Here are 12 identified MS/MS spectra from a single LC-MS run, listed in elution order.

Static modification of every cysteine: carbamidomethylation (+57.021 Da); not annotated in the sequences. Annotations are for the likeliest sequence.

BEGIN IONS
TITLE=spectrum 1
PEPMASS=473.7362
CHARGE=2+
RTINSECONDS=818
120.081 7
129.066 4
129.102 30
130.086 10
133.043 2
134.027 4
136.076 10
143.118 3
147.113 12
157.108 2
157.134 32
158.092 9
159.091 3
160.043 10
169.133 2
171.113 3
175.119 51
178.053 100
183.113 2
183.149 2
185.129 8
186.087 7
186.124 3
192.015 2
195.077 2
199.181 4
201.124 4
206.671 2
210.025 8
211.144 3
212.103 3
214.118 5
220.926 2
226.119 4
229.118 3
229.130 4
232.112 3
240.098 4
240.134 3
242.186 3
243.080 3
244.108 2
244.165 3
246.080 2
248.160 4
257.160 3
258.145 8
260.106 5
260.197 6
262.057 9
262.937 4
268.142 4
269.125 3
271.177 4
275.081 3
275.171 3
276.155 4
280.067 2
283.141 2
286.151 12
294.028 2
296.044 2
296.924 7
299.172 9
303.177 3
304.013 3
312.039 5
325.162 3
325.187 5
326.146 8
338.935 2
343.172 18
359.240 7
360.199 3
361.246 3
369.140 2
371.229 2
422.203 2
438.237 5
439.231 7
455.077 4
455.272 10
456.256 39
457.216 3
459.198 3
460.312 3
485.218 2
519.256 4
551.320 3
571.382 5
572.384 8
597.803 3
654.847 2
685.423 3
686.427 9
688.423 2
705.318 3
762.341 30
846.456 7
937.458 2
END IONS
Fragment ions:
mz,ion
147.113,y(1)
276.155,y(2)
519.256,y(4)
705.318,y(6)
762.341,y(7)
185.129,b(2)
299.172,b(4)
129.102,y(1)-H2O
130.086,y(1)-NH3
258.145,y(2)-H2O
157.134,a(2)
271.177,a(4)
159.091,imm. W
Sequences that fit:
- ALGGEGWEK	secure
Mods: none
Molecular formula: C42H63N11O14
Matched intensity: 22%
Order not fixed by the main ion series: A1-L2, G6-W7

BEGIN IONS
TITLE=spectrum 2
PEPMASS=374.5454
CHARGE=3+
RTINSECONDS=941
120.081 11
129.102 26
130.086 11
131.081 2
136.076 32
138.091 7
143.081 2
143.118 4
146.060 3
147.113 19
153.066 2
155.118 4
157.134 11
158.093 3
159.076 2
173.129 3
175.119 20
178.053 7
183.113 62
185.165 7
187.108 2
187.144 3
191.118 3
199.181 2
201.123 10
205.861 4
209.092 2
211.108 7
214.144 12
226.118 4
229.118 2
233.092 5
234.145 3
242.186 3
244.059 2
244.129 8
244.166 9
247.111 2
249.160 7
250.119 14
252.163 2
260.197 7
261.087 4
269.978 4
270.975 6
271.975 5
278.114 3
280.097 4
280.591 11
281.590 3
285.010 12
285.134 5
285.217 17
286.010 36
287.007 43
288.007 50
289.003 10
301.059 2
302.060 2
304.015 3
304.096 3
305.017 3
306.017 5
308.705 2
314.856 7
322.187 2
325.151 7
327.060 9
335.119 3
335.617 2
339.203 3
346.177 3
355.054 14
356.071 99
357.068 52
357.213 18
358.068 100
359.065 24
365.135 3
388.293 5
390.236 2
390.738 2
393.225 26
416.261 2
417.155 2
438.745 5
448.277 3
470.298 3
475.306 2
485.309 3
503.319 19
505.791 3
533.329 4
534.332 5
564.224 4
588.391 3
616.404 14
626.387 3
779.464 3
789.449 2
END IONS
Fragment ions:
mz,ion
147.113,y(1)
260.197,y(2)
388.293,y(3)
503.319,y(4)
252.163,y(4)^2+
616.404,y(5)
308.705,y(5)^2+
779.464,y(6)
390.236,y(6)^2+
229.118,b(2)
129.102,y(1)-H2O
130.086,y(1)-NH3
242.186,y(2)-H2O
485.309,y(4)-H2O
438.745,y(7)-NH3^2+
211.108,b(2)-H2O
325.151,b(3)-H2O
201.123,a(2)
136.076,imm. Y
Sequences that fit:
- EVNYIDKIK	probable
Mods: none
Molecular formula: C51H84N12O16
Matched intensity: 17%
Order not fixed by the main ion series: E1-V2

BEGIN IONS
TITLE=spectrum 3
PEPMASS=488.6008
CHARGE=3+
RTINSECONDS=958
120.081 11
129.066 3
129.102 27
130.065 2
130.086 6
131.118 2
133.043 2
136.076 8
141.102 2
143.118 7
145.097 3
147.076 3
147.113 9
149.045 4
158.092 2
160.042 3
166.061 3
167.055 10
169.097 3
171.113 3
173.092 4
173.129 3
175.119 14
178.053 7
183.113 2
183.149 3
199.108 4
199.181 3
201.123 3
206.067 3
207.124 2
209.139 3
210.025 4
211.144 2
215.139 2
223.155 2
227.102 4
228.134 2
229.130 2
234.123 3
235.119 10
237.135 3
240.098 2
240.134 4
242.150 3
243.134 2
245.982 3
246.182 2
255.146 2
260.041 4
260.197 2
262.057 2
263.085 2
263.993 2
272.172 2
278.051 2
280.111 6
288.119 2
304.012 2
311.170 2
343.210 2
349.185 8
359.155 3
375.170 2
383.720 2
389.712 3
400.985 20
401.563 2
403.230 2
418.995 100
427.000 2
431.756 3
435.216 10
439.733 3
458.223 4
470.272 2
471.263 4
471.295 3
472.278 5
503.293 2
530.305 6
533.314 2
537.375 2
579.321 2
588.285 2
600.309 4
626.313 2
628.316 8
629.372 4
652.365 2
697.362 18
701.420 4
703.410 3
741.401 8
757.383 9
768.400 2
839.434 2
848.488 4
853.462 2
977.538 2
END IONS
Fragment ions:
mz,ion
175.119,y(1)
530.305,y(4)
629.372,y(5)
383.720,y(6)^2+
853.462,y(7)
533.314,y(9)^2+
401.563,y(10)^3+
158.092,y(1)-NH3
234.123,a(2)
120.081,imm. F
Sequences that fit:
- NFHVLSHVNIQR	probable
Mods: none
Molecular formula: C65H102N22O17
Matched intensity: 9%
Order not fixed by the main ion series: N1-F2, V4-L5, N9-Q11

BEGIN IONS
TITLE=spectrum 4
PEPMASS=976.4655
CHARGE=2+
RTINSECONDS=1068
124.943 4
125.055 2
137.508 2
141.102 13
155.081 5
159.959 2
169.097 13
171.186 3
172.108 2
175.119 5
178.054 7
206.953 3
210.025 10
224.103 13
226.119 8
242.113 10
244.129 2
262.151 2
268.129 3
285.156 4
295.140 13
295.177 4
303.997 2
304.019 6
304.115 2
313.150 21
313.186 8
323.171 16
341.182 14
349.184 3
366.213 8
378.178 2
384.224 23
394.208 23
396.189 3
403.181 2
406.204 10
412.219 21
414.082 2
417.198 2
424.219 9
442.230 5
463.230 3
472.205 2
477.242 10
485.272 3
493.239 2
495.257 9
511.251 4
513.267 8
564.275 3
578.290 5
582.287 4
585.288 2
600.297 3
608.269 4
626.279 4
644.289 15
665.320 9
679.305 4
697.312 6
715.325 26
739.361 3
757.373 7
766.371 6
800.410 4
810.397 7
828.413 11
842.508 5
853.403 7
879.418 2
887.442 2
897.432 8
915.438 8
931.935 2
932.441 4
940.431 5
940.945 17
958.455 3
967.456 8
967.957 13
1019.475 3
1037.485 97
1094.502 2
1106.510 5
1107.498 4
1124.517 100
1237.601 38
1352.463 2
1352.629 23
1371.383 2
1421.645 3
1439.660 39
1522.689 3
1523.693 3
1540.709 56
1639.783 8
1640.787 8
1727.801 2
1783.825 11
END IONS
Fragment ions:
mz,ion
175.119,y(1)
262.151,y(2)
349.184,y(3)
406.204,y(4)
477.242,y(5)
578.290,y(6)
665.320,y(7)
766.371,y(8)
853.403,y(9)
940.431,y(10)
1037.485,y(11)
1124.517,y(12)
1237.601,y(13)
1352.629,y(14)
1439.660,y(15)
1540.709,y(16)
1639.783,y(17)
1783.825,y(19)
940.945,y(20)^2+
169.097,b(2)
226.119,b(3)
313.150,b(4)
412.219,b(5)
513.267,b(6)
600.297,b(7)
715.325,b(8)
828.413,b(9)
915.438,b(10)
1019.475,y(11)-H2O
1106.510,y(12)-H2O
1107.498,y(12)-NH3
1421.645,y(15)-H2O
1522.689,y(16)-H2O
1523.693,y(16)-NH3
931.935,y(20)-H2O^2+
295.140,b(4)-H2O
394.208,b(5)-H2O
495.257,b(6)-H2O
582.287,b(7)-H2O
697.312,b(8)-H2O
810.397,b(9)-H2O
897.432,b(10)-H2O
141.102,a(2)
285.156,a(4)
384.224,a(5)
485.272,a(6)
800.410,a(9)
887.442,a(10)
967.456,precursor-H2O^2+
967.957,precursor-NH3^2+
155.081,PG internal
224.103,PGS-H2O internal
242.113,PGS internal
244.129,GSV internal
304.115,TSD internal
341.182,PGSV internal
403.181,VTSD internal
417.198,TSDI internal
442.230,PGSVT internal
932.441,y(20)-H2O^2+ 13C
1640.787,y(17) 13C
Sequences that fit:
- APGSVTSDISPSSTSTAGSSR	secure
Mods: none
Molecular formula: C77H130N24O35
Matched intensity: 83%
Order not fixed by the main ion series: none

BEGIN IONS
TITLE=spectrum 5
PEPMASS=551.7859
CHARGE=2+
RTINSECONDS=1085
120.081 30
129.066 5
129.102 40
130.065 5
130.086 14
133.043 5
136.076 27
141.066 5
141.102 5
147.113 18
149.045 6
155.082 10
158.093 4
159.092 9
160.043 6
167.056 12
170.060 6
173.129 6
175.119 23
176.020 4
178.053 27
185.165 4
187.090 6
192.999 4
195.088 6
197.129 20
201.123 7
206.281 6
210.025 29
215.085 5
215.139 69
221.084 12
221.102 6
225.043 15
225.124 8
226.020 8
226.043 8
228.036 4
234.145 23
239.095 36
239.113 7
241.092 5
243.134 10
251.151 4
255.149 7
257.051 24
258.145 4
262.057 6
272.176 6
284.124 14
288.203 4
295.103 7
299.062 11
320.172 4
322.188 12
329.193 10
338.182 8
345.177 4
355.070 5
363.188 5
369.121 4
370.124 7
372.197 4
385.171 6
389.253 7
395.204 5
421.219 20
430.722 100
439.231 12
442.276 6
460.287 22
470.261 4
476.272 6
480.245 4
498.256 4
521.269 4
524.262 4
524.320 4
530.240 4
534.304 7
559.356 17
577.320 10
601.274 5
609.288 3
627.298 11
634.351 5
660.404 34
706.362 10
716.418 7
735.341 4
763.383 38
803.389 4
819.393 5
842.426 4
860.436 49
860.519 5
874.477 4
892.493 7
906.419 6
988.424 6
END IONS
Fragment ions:
mz,ion
147.113,y(1)
234.145,y(2)
363.188,y(3)
476.272,y(4)
577.320,y(5)
706.362,y(6)
763.383,y(7)
860.436,y(8)
430.722,y(8)^2+
243.134,b(2)
627.298,b(6)
129.102,y(1)-H2O
130.086,y(1)-NH3
345.177,y(3)-H2O
842.426,y(8)-H2O
225.124,b(2)-H2O
609.288,b(6)-H2O
215.139,a(2)
284.124,PGE internal
385.171,PGET internal
498.256,PGETL internal
Sequences that fit:
- ELPGETLESK	secure
Mods: none
Molecular formula: C47H79N11O19
Matched intensity: 38%
Order not fixed by the main ion series: E1-L2

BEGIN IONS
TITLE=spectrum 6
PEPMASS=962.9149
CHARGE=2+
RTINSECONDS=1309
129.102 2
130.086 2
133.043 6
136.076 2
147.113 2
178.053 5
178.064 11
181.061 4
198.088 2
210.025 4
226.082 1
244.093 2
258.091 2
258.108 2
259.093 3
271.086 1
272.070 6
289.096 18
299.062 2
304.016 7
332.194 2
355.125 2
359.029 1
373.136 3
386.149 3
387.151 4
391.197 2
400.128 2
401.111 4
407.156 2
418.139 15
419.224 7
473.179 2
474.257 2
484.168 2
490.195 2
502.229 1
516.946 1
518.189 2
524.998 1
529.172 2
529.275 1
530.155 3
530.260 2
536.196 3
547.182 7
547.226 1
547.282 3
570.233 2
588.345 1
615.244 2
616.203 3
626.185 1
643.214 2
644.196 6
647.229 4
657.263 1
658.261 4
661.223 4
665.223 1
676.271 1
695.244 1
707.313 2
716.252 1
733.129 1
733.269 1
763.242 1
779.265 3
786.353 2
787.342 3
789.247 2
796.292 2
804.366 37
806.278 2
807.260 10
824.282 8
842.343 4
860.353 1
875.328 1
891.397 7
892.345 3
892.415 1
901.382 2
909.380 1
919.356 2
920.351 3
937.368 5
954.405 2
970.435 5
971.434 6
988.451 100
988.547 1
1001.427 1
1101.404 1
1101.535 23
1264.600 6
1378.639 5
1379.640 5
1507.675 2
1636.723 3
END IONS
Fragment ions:
mz,ion
147.113,y(1)
332.194,y(3)
419.224,y(4)
547.282,y(5)
707.313,y(6)
804.366,y(7)
891.397,y(8)
988.451,y(9)
1101.535,y(10)
1264.600,y(11)
1378.639,y(12)
1507.675,y(13)
1636.723,y(14)
289.096,b(2)
418.139,b(3)
547.182,b(4)
661.223,b(5)
824.282,b(6)
937.368,b(7)
129.102,y(1)-H2O
130.086,y(1)-NH3
529.275,y(5)-H2O
530.260,y(5)-NH3
786.353,y(7)-H2O
787.342,y(7)-NH3
970.435,y(9)-H2O
271.086,b(2)-H2O
272.070,b(2)-NH3
400.128,b(3)-H2O
401.111,b(3)-NH3
529.172,b(4)-H2O
530.155,b(4)-NH3
643.214,b(5)-H2O
644.196,b(5)-NH3
806.278,b(6)-H2O
807.260,b(6)-NH3
919.356,b(7)-H2O
920.351,b(7)-NH3
133.043,a(1)
796.292,a(6)
909.380,a(7)
954.405,precursor-NH3^2+
226.082,EN-H2O internal
244.093,EN internal
258.091,PC internal
258.108,QE internal
259.093,EE internal
355.125,EEN-H2O internal
373.136,EEN internal
386.149,PCQ internal
387.151,QEE internal
391.197,NYL internal
407.156,ENY internal
473.179,SPCQ internal
536.196,EENY internal
570.233,PSPCQ internal
657.263,PSPCQS internal
658.261,PCQSGQ internal
136.076,imm. Y
971.434,y(9)-H2O 13C
1379.640,y(12) 13C
Sequences that fit:
- CQEENYLPSPCQSGQK	secure
Mods: only the fixed ones
Molecular formula: C78H121N23O30S2
Matched intensity: 81%
Order not fixed by the main ion series: C1-Q2, G14-Q15

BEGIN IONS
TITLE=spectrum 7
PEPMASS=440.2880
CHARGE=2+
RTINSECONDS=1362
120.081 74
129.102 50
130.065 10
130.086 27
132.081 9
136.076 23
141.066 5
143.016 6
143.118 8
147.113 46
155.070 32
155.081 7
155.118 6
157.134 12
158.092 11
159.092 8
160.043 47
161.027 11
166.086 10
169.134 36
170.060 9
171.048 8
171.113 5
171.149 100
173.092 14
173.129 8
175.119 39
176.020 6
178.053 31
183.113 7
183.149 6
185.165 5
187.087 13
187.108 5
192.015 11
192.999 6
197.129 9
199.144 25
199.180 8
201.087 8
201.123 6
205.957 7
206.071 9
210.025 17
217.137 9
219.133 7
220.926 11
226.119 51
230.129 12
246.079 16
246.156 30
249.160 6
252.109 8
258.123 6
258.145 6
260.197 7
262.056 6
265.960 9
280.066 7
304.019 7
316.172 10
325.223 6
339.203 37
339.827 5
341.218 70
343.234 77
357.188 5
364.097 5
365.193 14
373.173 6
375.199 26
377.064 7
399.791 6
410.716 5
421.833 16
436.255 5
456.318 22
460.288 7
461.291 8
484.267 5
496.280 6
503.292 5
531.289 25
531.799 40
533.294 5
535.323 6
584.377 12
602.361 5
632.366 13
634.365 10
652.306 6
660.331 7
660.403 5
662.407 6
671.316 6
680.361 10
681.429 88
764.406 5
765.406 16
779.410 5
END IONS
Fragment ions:
mz,ion
147.113,y(1)
343.234,y(3)
456.318,y(4)
584.377,y(5)
681.429,y(6)
341.218,y(6)^2+
199.144,b(2)
129.102,y(1)-H2O
130.086,y(1)-NH3
325.223,y(3)-H2O
171.149,a(2)
339.203,PQI internal
436.255,PQIP internal
535.323,PQIPV internal
Sequences that fit:
- VVPQIPVK	secure
Mods: none
Molecular formula: C42H74N10O10
Matched intensity: 35%
Order not fixed by the main ion series: P6-V7

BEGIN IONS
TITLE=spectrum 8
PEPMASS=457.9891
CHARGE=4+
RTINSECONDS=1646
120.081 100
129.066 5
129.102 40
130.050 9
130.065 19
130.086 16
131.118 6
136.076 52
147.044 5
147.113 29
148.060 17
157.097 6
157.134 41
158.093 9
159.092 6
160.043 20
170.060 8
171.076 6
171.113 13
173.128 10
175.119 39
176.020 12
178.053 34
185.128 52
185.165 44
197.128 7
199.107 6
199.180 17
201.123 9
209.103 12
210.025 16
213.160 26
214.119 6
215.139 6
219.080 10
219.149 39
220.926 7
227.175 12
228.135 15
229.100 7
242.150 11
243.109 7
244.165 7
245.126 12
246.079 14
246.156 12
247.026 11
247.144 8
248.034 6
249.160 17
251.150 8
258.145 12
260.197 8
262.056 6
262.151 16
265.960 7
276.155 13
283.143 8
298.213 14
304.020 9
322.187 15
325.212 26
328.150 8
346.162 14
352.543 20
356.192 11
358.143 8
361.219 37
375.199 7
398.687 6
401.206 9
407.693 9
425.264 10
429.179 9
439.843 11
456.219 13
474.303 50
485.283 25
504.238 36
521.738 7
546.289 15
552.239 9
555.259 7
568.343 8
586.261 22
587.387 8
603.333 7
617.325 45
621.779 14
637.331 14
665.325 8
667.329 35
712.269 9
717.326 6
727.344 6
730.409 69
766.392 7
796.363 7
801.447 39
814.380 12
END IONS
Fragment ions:
mz,ion
175.119,y(1)
262.151,y(2)
361.219,y(3)
474.303,y(4)
587.387,y(5)
209.103,b(2)
346.162,b(3)
727.344,b(6)
814.380,b(7)
407.693,b(7)^2+
456.219,b(8)^2+
521.738,b(9)^2+
586.261,b(10)^2+
621.779,b(11)^2+
158.093,y(1)-NH3
245.126,y(2)-NH3
328.150,b(3)-H2O
796.363,b(7)-H2O
398.687,b(7)-H2O^2+
Sequences that fit:
- AHHMHLSPMEAILVSR	secure
Mods: none
Molecular formula: C79H129N25O21S2
Matched intensity: 18%
Order not fixed by the main ion series: A1-H2, M4-L6

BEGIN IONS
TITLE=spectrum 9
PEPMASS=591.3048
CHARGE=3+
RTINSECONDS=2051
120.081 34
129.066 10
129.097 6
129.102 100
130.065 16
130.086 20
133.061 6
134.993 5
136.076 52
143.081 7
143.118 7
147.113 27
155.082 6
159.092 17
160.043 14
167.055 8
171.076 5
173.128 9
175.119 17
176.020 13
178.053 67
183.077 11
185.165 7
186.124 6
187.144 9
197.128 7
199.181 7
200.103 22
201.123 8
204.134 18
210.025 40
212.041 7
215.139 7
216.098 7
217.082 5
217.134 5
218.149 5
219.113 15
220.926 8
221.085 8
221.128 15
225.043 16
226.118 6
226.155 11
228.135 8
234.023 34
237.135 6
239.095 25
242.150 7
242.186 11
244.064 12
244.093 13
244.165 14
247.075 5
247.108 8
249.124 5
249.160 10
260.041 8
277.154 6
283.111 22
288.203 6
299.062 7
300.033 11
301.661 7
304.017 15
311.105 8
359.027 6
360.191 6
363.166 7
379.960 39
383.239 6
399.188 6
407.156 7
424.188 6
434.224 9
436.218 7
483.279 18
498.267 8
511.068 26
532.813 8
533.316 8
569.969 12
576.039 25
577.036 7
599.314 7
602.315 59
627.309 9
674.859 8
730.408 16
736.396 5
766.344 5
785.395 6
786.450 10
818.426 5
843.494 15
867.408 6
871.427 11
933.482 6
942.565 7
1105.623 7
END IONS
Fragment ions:
mz,ion
147.113,y(1)
204.134,y(2)
434.224,y(4)
602.315,y(6)
301.661,y(6)^2+
730.408,y(7)
843.494,y(8)
942.565,y(9)
1105.623,y(10)
674.859,y(12)^2+
311.105,b(2)
424.188,b(3)
129.102,y(1)-H2O
130.086,y(1)-NH3
186.124,y(2)-H2O
247.108,b(2)-CH4SO
360.191,b(3)-CH4SO
766.344,b(6)-CH4SO
283.111,a(2)
569.969,precursor-CH4SO^3+
399.188,PATE internal
407.156,NEY internal
136.076,imm. Y
Sequences that fit:
- M[Oxidation]YLNEYVLKPATEGK	secure
Mods: oxidation on M1
Molecular formula: C80H126N18O25S
Matched intensity: 32%
Order not fixed by the main ion series: M1-Y2, N4-E5, P10-A11, T12-E13

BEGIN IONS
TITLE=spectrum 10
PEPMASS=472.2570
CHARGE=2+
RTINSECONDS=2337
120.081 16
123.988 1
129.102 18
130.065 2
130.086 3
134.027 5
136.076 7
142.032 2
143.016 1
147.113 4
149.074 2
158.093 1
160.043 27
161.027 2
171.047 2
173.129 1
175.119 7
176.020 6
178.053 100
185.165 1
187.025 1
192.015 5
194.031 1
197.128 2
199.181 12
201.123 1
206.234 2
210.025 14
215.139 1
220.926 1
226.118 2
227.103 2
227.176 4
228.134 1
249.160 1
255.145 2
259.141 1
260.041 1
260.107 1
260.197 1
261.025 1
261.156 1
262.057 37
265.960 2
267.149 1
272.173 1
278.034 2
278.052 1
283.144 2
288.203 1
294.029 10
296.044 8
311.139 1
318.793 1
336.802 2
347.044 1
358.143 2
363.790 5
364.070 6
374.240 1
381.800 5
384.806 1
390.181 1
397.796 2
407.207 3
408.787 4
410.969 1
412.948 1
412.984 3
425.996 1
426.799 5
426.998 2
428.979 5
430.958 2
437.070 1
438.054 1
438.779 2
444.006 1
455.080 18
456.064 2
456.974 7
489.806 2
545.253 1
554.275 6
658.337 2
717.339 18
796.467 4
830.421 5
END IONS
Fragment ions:
mz,ion
175.119,y(1)
407.207,y(3)
554.275,y(4)
717.339,y(5)
830.421,y(6)
227.176,b(2)
158.093,y(1)-NH3
259.141,y(2)-NH3
390.181,y(3)-NH3
199.181,a(2)
120.081,imm. F
136.076,imm. Y
Sequences that fit:
- ILYFMTR	secure
Mods: none
Molecular formula: C45H70N10O10S
Matched intensity: 18%
Order not fixed by the main ion series: M5-T6

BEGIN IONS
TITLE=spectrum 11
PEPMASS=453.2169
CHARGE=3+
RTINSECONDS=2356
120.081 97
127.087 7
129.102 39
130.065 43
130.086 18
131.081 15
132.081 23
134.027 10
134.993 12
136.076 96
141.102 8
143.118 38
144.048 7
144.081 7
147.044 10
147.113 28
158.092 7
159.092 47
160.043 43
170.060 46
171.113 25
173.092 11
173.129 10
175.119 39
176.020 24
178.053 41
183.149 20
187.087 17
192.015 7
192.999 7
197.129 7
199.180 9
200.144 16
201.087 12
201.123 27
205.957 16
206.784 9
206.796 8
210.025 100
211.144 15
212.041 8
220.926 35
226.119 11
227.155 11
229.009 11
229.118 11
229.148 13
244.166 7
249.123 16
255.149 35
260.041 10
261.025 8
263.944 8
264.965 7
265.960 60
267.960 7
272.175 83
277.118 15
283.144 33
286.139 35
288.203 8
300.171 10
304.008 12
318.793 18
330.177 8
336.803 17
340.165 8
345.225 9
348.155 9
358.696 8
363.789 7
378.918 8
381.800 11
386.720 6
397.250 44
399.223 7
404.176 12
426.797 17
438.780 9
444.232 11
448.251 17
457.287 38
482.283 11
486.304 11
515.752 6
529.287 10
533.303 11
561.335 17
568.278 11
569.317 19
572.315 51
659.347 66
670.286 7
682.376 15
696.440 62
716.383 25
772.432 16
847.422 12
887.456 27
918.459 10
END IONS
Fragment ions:
mz,ion
175.119,y(1)
288.203,y(2)
345.225,y(3)
482.283,y(4)
569.317,y(5)
716.383,y(6)
358.696,y(6)^2+
847.422,y(7)
918.459,y(8)
158.092,y(1)-NH3
283.144,a(2)
120.081,imm. F
136.076,imm. Y
Sequences that fit:
- YFEAMFSHGLR	secure
Mods: none
Molecular formula: C63H88N16O16S
Matched intensity: 18%
Order not fixed by the main ion series: Y1-E3

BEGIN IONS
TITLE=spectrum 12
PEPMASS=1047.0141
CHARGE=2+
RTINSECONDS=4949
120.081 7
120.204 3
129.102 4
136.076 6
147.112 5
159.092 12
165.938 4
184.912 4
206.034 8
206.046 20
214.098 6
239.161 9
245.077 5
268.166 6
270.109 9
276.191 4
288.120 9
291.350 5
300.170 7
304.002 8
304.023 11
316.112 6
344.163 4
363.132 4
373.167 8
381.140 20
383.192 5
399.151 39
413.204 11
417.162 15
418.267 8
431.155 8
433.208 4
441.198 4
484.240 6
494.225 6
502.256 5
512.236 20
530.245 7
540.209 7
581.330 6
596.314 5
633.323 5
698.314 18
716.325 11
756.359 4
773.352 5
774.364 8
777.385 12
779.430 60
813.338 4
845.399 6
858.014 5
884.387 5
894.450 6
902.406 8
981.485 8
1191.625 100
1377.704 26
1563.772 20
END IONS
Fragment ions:
mz,ion
147.112,y(1)
418.267,y(4)
581.330,y(5)
779.430,y(7)
894.450,y(8)
981.485,y(9)
1191.625,y(11)
596.314,y(11)^2+
1377.704,y(12)
1563.772,y(13)
245.077,b(2)
316.112,b(3)
417.162,b(4)
530.245,b(5)
716.325,b(6)
902.406,b(7)
129.102,y(1)-H2O
399.151,b(4)-H2O
512.236,b(5)-H2O
698.314,b(6)-H2O
884.387,b(7)-H2O
288.120,a(3)
300.170,IW internal
373.167,WW internal
413.204,PLSD internal
433.208,PTYA internal
633.323,PTYATV internal
136.076,imm. Y
159.092,imm. W
Sequences that fit:
- EDATIWWPLSDPTYATVK	secure
Mods: none
Molecular formula: C98H141N21O30
Matched intensity: 67%
Order not fixed by the main ion series: E1-D2, P8-L9, P12-T13, A15-V17

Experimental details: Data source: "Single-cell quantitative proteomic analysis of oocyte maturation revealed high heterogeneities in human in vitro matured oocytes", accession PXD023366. Organism of origin: Homo sapiens. Single-cell label-free proteomics compared human oocytes at the germinal vesicle (immature) stage with metaphase II oocytes matured in vitro or in vivo, to describe protein changes during maturation and heterogeneity of in vitro matured oocytes. Several oocytes were often taken from the same donor. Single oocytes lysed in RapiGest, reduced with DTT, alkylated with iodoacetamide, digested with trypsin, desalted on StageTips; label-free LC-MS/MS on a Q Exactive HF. Sample conditions: material: oocyte (single cell); time: germinal vesicle stage; treatment: none (immature). Protease for the digest: trypsin. The instrument in this experiment was Q Exactive HF; ions were fragmented by HCD.